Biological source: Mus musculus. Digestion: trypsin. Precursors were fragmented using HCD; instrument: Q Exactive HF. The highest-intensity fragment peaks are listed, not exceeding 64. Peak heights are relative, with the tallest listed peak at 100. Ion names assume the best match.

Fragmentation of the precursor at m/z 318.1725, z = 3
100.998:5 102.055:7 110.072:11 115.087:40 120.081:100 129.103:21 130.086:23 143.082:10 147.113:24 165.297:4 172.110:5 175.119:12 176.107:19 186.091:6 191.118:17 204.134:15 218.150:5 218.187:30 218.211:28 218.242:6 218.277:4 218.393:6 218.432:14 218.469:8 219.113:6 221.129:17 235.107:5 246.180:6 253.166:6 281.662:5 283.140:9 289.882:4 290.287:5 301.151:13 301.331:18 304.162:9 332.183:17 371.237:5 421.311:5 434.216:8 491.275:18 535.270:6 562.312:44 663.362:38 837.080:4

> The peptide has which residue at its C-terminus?
Residue: lysine (K).

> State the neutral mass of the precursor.
Applying (m/z − 1.00728) × 3 yields 951.496 Da.

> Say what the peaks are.
y1 +K: 147.113
y4 +GRM: 491.275
y5 +A: 562.312
y5 2+: 281.662
y6 +T: 663.362
y6 2+: 332.183
b2 +AA: 143.082
y1-H2O: 129.103
y1-NH3: 130.086
a2: 115.087
AF-CO internal: 191.118
AF internal: 219.113
imm F: 120.081

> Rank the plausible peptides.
{"AAFTAGRMK": "99%"}